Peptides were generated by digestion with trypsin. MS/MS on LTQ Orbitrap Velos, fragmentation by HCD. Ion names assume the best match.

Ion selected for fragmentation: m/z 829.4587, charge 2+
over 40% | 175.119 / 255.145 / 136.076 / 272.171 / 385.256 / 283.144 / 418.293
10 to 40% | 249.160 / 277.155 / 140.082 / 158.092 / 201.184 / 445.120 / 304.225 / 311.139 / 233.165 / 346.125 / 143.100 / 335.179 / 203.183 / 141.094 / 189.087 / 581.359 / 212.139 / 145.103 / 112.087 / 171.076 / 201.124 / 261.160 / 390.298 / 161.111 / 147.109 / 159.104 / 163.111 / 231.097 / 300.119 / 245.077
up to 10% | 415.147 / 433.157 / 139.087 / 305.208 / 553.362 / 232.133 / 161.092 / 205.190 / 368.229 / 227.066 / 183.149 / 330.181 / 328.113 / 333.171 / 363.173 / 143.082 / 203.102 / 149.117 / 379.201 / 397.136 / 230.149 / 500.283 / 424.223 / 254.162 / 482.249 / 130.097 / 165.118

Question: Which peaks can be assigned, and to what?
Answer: 175.12 (y1), 255.15 (y2-NH3), 136.08 (imm. Y), 272.17 (y2), 385.26 (y3), 418.29 (b1), 158.09 (y1-NH3), 346.13 (internal-TED), 581.36 (b2), 112.09 (imm. R-NH3), 390.30 (a1), 433.16 (internal-STED), 305.21 (whole tag), 553.36 (a2), 368.23 (y3-NH3), 328.11 (internal-TED-H2O), 500.28 (y4), 424.22 (internal-YFL), 254.16 (y2-H2O)

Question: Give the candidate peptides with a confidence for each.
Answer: (itraq8)-LYFLSTEDLPR, confident

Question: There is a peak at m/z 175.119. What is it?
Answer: m/z 175.119 represents y1, namely the last residue (R), charge 1+.

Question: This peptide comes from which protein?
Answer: A-type potassium channel modulatory protein DPP6 (Dpp6, P46101, Rattus norvegicus), residues 494 to 504.